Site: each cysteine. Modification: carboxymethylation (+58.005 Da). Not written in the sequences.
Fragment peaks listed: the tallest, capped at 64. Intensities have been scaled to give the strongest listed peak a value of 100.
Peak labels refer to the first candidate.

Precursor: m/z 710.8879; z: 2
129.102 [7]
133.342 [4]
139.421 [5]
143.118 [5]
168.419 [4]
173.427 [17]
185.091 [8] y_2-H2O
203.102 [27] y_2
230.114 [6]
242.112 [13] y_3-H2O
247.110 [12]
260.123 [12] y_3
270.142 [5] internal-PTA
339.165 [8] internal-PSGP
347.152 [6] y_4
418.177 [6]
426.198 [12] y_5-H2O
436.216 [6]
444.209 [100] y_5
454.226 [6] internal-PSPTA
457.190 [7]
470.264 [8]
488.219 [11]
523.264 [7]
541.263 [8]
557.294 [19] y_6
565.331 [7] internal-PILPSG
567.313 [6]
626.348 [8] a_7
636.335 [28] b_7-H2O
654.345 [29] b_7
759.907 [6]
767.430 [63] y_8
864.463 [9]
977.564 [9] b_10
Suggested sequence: LSPSPTAPILPSGPS
Conf.: 90%
Calculated monoisotopic mass: 1419.7609 Da | Mass error: +0.2 ppm | Matched intensity: 73% | Bonds covered: 6 of 14 | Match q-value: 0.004 | Measured neutral mass: 1419.761 Da | Order not fixed by the main ion series: L1-A7, P8-I9, P14-S15

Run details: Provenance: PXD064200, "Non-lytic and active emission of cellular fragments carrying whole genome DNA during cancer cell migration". Sample: Mus musculus. For digestion, trypsin was used. Mass spectrometer: Orbitrap Fusion.